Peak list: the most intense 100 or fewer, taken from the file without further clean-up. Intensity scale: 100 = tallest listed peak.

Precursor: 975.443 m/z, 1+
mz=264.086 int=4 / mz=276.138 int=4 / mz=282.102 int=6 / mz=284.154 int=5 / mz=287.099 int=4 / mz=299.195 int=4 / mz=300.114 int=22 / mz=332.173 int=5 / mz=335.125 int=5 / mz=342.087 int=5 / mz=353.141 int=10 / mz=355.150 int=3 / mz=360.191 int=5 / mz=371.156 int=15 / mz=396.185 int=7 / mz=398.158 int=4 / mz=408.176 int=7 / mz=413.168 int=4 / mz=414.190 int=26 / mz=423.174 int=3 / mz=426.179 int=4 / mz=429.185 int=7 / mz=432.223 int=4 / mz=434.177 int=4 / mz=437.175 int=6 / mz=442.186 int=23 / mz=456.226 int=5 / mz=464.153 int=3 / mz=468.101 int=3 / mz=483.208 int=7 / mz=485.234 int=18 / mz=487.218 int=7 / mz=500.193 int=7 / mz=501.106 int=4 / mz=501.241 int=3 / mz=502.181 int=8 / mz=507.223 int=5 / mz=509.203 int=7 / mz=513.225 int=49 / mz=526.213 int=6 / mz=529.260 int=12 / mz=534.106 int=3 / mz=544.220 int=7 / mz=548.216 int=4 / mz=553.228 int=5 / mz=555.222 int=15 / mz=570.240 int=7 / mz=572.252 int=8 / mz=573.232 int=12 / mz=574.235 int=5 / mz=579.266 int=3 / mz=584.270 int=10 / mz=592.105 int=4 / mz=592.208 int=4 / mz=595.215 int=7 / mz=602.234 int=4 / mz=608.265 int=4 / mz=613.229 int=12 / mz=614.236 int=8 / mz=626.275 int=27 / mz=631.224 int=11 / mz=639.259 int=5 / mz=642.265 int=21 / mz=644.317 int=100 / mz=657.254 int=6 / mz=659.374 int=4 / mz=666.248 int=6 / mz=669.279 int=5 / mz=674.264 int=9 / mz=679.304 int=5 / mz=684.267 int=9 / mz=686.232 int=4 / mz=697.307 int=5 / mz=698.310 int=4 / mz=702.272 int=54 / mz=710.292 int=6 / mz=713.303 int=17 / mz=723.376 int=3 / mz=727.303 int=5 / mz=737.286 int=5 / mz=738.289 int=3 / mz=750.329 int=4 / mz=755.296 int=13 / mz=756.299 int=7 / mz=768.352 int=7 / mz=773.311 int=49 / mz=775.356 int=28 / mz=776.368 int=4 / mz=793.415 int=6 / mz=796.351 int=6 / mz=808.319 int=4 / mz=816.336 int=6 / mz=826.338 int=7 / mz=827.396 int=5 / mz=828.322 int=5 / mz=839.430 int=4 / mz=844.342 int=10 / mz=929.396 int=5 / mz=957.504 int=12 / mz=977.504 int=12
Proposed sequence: AEMPDSAAAL
Probability: 99%
Modifications: none | Bonds covered: 7 of 9 | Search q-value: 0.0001 | Organism: Homo sapiens | Measured neutral mass: 974.436 Da | Order taken from the database: A1-E2, D5-S6
Fragment assignments: 644.317 = y7 | 775.356 = y8 | 429.185 = b4 | 631.224 = b6 | 702.272 = b7 | 773.311 = b8 | 844.342 = b9 | 529.260 = y6-H2O | 613.229 = b6-H2O | 684.267 = b7-H2O | 755.296 = b8-H2O | 826.338 = b9-H2O | 282.102 = int. PDS-H2O | 300.114 = int. PDS | 371.156 = int. PDSA | 442.186 = int. PDSAA | 513.225 = int. PDSAAA | 614.236 = b6-H2O M+1 | 756.299 = b8-H2O M+1 | 776.368 = y8 M+1

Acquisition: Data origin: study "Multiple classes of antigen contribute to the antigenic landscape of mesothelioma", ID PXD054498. Taxonomy: Homo sapiens. Enzyme: none (no digestion step). Tandem mass spectra were obtained on Bruker Daltonics timsTOF series.